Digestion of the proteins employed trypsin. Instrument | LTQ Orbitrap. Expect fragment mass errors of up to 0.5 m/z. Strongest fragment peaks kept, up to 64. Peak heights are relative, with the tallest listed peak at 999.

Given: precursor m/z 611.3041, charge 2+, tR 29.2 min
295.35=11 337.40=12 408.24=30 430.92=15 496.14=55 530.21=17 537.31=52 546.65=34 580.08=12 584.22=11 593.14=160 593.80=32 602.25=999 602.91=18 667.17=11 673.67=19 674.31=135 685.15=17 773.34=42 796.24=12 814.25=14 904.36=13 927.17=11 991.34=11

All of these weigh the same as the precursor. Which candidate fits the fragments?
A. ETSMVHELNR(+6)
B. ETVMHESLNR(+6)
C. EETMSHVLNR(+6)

The answer is ETSMVHELNR(+6), option A. Totals of matched b and y ions: 13 for A, 7 for B and 5 for C.

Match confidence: almost certain
Labelled peaks: [(408.24, "y3"), (537.31, "y4"), (674.31, "y5"), (773.34, "y6"), (496.14, "y8^2"), (546.65, "y9^2"), (602.25, "p-H2O^2")]